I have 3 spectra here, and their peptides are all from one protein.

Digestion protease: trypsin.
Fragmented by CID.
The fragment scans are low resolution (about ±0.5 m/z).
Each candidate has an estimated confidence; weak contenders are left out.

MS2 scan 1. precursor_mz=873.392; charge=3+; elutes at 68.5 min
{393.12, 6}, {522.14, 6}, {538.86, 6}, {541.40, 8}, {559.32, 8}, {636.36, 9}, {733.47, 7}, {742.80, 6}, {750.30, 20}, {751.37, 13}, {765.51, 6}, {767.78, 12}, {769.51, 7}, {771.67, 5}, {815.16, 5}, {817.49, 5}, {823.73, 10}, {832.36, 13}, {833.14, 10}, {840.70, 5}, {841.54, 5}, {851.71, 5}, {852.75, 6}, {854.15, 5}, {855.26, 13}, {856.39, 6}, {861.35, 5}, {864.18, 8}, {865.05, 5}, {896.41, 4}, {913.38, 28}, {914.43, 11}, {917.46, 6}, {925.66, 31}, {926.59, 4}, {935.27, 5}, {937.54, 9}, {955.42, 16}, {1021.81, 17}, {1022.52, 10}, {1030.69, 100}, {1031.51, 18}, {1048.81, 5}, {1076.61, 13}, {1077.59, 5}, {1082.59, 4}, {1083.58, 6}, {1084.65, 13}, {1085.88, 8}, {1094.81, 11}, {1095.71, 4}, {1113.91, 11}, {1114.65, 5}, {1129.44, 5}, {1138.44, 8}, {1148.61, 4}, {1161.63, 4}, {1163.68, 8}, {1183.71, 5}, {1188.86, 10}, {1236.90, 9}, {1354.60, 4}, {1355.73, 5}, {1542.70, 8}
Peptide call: ELTSQPIWEVDDEYYNNEVM(+15.99)K
Probability: 99%
Could also be: nothing close
Fragment ions:
ion	m/z
y3	393.12
y4	522.14
y8 2+	538.86
b5-H2O	541.40
b5	559.32
y5	636.36
y6	750.30
y6 iso1	751.37
y12 2+	767.78
b7	769.51
y13 2+	832.36
y7-NH3	896.41
y7	913.38
y7 iso1	914.43
y14 2+	925.66
b8-H2O	937.54
b8	955.42
y16 2+	1030.69
y8	1076.61
y8 iso1	1077.59
b9	1084.65
y17 2+	1094.81
b18 2+	1113.91
y18 2+	1138.44
b10	1183.71
y19 2+	1188.86
b20 2+	1236.90
b13	1542.70

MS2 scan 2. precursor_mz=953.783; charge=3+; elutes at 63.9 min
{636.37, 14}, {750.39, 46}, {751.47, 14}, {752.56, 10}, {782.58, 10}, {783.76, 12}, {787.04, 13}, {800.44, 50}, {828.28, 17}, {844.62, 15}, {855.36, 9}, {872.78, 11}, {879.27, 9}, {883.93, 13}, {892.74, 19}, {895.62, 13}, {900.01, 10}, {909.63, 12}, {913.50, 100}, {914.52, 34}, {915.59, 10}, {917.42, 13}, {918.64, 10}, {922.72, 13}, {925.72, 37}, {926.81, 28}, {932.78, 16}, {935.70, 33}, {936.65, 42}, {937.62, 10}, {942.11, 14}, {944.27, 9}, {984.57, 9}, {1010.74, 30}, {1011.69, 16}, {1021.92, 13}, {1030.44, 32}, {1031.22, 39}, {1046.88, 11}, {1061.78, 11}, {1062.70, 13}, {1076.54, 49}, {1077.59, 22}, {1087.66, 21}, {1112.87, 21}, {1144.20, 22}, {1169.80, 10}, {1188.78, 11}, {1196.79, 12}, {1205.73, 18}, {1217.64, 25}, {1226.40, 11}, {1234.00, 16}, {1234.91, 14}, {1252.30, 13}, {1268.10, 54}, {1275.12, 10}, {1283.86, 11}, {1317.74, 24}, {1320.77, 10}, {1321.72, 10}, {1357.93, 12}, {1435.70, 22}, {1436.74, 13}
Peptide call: LKELTSQPIWEVDDEYYNNEVM(+15.99)K
Probability: 99%
Could also be: nothing close
Fragment ions:
ion	m/z
y5	636.37
y6	750.39
y6 iso1	751.47
b7-H2O	782.58
b7	800.44
b14 2+	828.28
b15 2+	892.74
y7	913.50
y7 iso1	914.52
y14 2+	925.72
b9	1010.74
b9 iso1	1011.69
y16 2+	1030.44
y8	1076.54
y8 iso1	1077.59
b18 2+	1112.87
b19 2+	1169.80
y19 2+	1188.78
b10	1196.79
y9	1205.73
b21 2+	1283.86
y10	1320.77
y10 iso1	1321.72
y11	1435.70
y11 iso1	1436.74

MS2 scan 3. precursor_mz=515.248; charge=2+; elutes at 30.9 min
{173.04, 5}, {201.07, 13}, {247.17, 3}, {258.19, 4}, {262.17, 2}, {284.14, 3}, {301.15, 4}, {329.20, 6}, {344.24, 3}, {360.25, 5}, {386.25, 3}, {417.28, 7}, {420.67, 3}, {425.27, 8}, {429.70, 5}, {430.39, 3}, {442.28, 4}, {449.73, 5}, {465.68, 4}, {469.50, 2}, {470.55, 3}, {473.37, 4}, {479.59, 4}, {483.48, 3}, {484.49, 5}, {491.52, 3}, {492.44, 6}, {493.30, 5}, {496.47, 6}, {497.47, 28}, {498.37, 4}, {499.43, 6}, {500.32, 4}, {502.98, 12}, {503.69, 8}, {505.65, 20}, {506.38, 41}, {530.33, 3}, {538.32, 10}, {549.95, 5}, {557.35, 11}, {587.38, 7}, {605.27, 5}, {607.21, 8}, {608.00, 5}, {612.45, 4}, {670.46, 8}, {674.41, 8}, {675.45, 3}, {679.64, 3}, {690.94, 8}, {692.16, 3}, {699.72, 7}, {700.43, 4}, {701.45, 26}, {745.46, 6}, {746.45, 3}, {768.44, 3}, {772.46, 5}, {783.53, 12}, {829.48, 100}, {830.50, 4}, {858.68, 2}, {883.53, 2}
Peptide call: AEGAYLYDK
Probability: 99%
Could also be: nothing close
Fragment ions:
ion	m/z
b2	201.07
b3	258.19
y2	262.17
b4	329.20
y3	425.27
parent-H2O 2+	506.38
y4	538.32
b6-H2O	587.38
b6	605.27
y5	701.45
b7	768.44
y6	772.46
y7	829.48
y7 iso1	830.50
b8	883.53

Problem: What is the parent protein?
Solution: Glutamate-1-semialdehyde 2,1-aminomutase (SAMN02745229_03353, A0A1M6CLG4, Butyrivibrio fibrisolvens).

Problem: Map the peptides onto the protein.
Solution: LKELTSQPIWEVDDEYYNNEVMK (19-41), ELTSQPIWEVDDEYYNNEVMK (21-41), AEGAYLYDK (82-90).

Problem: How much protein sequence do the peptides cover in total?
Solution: covered=32; length=497 residues; coverage=6%